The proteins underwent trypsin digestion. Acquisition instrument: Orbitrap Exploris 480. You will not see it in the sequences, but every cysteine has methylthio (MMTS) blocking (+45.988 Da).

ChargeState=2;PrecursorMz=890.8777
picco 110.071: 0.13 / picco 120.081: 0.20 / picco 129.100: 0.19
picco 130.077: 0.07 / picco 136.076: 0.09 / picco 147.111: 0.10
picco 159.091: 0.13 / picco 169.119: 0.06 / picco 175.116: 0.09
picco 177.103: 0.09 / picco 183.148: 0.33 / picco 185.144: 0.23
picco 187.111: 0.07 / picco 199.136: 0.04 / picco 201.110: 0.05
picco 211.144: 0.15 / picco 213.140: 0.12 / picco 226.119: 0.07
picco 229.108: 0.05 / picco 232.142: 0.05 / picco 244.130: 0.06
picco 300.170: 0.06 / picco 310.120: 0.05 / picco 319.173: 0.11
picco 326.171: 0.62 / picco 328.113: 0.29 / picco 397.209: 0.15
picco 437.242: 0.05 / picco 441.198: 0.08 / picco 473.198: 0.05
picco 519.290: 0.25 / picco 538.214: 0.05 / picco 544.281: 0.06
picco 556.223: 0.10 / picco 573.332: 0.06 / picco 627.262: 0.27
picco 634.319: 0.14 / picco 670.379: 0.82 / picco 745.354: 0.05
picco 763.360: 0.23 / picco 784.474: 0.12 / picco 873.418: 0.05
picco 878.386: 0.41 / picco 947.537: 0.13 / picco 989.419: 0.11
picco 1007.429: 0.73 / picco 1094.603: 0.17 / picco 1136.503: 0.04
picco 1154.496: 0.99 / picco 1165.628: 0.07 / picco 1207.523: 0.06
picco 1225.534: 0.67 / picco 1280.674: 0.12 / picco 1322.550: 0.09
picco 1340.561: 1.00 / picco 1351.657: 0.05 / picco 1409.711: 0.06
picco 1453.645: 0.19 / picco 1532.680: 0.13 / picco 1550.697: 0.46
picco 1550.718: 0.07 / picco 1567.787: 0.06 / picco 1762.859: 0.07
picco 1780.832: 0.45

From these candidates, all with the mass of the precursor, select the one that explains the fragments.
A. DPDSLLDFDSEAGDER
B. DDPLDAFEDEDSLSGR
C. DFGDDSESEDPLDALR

B, DDPLDAFEDEDSLSGR.

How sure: very strong
Assigned peaks: y12 at 1340.56; y10 at 1154.50; y9 at 1007.43; y11 at 1225.53; int. DPL at 326.17; y14 at 1550.70; y8 at 878.39; int. PL-CO at 183.15; b3 at 328.11; b6 at 627.26; y5 at 519.29; y7 at 763.36; Imm-F at 120.08; y13 at 1453.65; int. PL at 211.14; int. PLDA at 397.21; y6 at 634.32; y14-H2O at 1532.68; y3 at 319.17; y9-H2O at 989.42; b5 at 556.22; y12-H2O at 1322.55; y1 at 175.12; b4 at 441.20; y11-H2O at 1207.52; y2 at 232.14; b5-H2O at 538.21; y7-H2O at 745.35